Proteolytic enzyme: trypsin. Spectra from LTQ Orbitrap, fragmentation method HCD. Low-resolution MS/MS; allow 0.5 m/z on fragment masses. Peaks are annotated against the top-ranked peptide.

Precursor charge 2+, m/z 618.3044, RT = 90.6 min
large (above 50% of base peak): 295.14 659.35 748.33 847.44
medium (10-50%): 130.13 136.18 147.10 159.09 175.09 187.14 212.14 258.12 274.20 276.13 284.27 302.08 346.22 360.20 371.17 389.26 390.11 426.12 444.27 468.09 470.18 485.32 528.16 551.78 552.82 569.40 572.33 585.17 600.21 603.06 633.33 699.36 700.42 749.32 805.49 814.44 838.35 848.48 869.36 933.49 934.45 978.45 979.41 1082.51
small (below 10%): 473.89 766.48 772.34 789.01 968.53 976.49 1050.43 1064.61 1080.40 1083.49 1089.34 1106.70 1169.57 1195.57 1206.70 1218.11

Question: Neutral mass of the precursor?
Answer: 1234.594 Da, obtained as 2 × (m/z − 1.00728).

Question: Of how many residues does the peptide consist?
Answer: It contains 11 residues.

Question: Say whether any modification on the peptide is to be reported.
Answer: Nope.

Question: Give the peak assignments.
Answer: 147.10 (y1); 276.13 (y2); 389.26 (y3); 633.33 (y5); 748.33 (y6); 847.44 (y7); 978.45 (y8); 1106.70 (y10); 187.14 (b2); 258.12 (b3); 1089.34 (b10); 485.32 (y4-NH3); 470.18 (b5-H2O); 585.17 (b6-H2O); 159.09 (a2); 371.17 (b4-H2O or y3-H2O); 749.32 (y6 13C); 848.48 (y7 13C); 979.41 (y8 13C)

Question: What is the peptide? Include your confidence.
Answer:
  EGAMVDMLLEK (prob. 99%)

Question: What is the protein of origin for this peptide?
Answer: Flotillin-1b isoform X1 (flot1b, A0AC58HF97), residues 350 to 360; number of other genes with the same peptide: 1.

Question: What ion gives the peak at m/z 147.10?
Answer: What appears at m/z 147.10 is y1, namely the last residue (K), charge 1+.